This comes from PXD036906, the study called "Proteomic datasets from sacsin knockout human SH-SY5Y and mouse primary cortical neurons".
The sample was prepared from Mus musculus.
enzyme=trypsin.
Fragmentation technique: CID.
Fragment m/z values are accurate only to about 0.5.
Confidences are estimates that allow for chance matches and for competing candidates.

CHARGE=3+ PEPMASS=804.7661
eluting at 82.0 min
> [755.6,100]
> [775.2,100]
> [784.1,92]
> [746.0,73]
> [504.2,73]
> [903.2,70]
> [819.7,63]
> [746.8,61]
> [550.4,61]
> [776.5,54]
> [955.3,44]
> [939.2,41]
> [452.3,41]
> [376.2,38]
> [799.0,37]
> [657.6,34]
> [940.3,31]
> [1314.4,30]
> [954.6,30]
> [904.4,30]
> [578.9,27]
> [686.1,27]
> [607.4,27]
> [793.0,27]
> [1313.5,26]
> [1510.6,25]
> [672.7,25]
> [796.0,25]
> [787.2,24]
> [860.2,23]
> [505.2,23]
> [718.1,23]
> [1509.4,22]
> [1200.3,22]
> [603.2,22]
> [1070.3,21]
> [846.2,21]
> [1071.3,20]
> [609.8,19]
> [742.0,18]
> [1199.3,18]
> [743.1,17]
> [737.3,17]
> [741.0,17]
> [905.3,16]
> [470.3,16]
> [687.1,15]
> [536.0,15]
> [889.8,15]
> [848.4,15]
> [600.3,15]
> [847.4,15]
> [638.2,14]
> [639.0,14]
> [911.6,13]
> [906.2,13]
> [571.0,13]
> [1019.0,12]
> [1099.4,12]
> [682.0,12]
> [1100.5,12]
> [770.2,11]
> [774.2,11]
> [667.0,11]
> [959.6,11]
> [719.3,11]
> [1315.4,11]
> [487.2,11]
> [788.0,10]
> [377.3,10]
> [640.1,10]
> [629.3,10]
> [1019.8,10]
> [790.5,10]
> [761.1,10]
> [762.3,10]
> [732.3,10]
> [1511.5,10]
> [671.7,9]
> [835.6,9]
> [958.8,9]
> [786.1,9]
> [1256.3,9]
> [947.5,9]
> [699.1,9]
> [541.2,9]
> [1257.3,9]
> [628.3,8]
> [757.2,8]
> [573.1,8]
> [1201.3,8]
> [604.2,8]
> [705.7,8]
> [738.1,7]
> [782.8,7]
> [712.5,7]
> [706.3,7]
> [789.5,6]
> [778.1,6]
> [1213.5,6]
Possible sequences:
1) [TMT6plex]-DIDLGPVMEGGPVGAGDVQK[TMT6plex] 0.99
Modifications: a TMT 6/10/11-plex tag on the N-terminus and a TMT 6/10/11-plex tag on K20
Formula: C99[13C]8H176N24[15N]2O34S
Calculated monoisotopic mass: 2411.2772 Da
Matched intensity: 58%
Cleavages seen: 16 of 19
Protein: Transport and Golgi organization protein 1 homolog (Mia3, Q8BI84)
Order not fixed by the main ion series: D1-D3, P6-V7
Marked peaks: 376.2 [y1]; 377.3 [y1 isotope]; 452.3 [y7(2+)]; 504.2 [y2]; 505.2 [y2 isotope]; 550.4 [y9(2+)]; 573.1 [b3]; 578.9 [y10(2+)]; 603.2 [y3]; 604.2 [y3 isotope]; 607.4 [y11(2+)]; 657.6 [b11(2+)]; 671.7 [y12(2+)]; 686.1 [b4]; 687.1 [b4 isotope]; 705.7 [b12(2+)]; 718.1 [y4]; 719.3 [y4 isotope]; 737.3 [y13(2+)]; 755.6 [b13(2+)]; 757.2 [y5-H2O]; 775.2 [y5]; 784.1 [b14(2+)]; 799.0 [prec-H2O(3+)]; 819.7 [b15(2+)]; 835.6 [y15(2+)]; 846.2 [y6]; 903.2 [y7]; 904.4 [y7 isotope]; 939.2 [b7]; 940.3 [b7 isotope]; 955.3 [b18(2+)]; 1019.0 [b19(2+)]; 1070.3 [b8]; 1099.4 [y9]; 1199.3 [b9]; 1213.5 [y11]; 1256.3 [b10]; 1257.3 [b10 isotope]; 1313.5 [b11]; 1509.4 [b13]; 1510.6 [b13 isotope]